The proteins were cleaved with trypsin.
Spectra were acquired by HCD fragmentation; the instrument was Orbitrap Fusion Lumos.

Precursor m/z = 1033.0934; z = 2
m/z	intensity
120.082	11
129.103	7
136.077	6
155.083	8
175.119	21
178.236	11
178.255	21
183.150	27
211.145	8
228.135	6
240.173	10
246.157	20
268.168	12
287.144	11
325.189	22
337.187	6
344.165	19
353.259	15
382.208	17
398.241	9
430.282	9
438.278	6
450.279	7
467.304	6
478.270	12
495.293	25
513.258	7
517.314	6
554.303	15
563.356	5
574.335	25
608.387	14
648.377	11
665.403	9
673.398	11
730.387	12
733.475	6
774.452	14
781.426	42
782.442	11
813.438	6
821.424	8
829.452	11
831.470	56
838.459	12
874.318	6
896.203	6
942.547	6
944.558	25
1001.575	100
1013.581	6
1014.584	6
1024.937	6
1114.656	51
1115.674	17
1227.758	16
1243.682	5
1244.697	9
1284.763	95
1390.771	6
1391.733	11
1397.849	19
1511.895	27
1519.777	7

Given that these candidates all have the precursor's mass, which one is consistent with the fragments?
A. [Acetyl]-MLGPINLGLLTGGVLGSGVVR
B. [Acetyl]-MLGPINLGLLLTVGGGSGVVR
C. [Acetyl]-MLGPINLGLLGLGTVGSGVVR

Option: C; peptide: [Acetyl]-MLGPINLGLLGLGTVGSGVVR. How many b and y ions match? 15 for A, 15 for B and 19 for C.

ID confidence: very strong
Ions assigned: 155.083 -> internal GP, 175.119 -> y1+, 183.150 -> internal PI-CO, 211.145 -> internal PI, 228.135 -> internal IN, 268.168 -> internal LGP, 287.144 -> b2+, 325.189 -> internal PIN, 344.165 -> b3+, 382.208 -> internal GPIN, 398.241 -> internal INLG, 430.282 -> y4+, 495.293 -> internal PINLG, 517.314 -> y5+, 554.303 -> b5+, 574.335 -> y6+, 673.398 -> y7+, 774.452 -> y8+, 781.426 -> b7+, 821.424 -> b8-NH3+, 831.470 -> y9+, 838.459 -> b8+, 944.558 -> y10+, 1001.575 -> y11+, 1114.656 -> y12+, 1227.758 -> y13+, 1284.763 -> y14+, 1397.849 -> y15+, 1511.895 -> y16+